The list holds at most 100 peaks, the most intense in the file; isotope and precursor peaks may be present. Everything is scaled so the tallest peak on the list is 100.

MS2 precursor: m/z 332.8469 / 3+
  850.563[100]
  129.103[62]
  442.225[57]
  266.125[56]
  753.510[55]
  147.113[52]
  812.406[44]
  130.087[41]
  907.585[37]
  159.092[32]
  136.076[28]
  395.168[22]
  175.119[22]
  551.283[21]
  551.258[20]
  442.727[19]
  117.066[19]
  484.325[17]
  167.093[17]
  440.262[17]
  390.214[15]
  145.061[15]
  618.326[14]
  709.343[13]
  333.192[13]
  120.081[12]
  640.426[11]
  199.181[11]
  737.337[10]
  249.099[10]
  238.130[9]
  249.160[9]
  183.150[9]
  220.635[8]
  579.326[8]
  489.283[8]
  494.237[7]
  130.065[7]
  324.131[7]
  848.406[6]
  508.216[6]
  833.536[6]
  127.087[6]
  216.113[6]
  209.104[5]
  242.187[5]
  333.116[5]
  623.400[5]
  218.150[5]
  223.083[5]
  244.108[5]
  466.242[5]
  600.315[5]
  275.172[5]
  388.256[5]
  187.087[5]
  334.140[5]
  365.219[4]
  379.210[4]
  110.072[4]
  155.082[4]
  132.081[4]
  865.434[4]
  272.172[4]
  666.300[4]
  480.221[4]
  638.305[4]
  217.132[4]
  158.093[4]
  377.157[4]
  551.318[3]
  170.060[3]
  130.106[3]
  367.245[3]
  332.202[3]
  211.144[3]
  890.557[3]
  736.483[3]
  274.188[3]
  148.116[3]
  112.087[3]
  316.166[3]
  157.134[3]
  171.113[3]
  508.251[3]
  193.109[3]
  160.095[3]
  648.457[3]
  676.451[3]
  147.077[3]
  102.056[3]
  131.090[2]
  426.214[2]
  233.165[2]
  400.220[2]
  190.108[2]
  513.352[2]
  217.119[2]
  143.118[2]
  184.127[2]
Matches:
#1 LAH(cam)EVGWK (90%)
Chemical formula: C46H69N13O12 | Mass error: +0.0 ppm | Bond coverage: 6 of 7 | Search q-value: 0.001 | Precursor neutral mass: 995.519 Da
Peaks accounted for: 147.113 y1, 390.214 y3, 489.283 y4, 618.326 y5, 812.406 y6, 442.225 y7++, 379.210 b3, 190.108 b3++, 508.251 b4, 129.103 y1-H2O, 130.087 y1-NH3, 316.166 y2-NH3, 600.315 y5-H2O, 865.434 y7-H2O, 157.134 a2, 377.157 internal AH(cam)E-H2O, 395.168 internal AH(cam)E, 480.221 internal H(cam)EVG, 494.237 internal AH(cam)EV, 102.056 immonium E, 110.072 immonium H, 159.092 immonium W, 130.106 y1-H2O 13C, 131.090 y1-NH3 13C, 148.116 y1 13C, 160.095 immonium W 13C, 442.727 y7++ 13C

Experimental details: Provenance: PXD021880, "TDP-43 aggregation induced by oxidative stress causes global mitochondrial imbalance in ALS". The sample analysed here came from Mus musculus. Peptides were generated by digestion with trypsin. Mass spectrometer used: Q Exactive HF. Charge deconvolution was applied to those fragments whose charge was readable.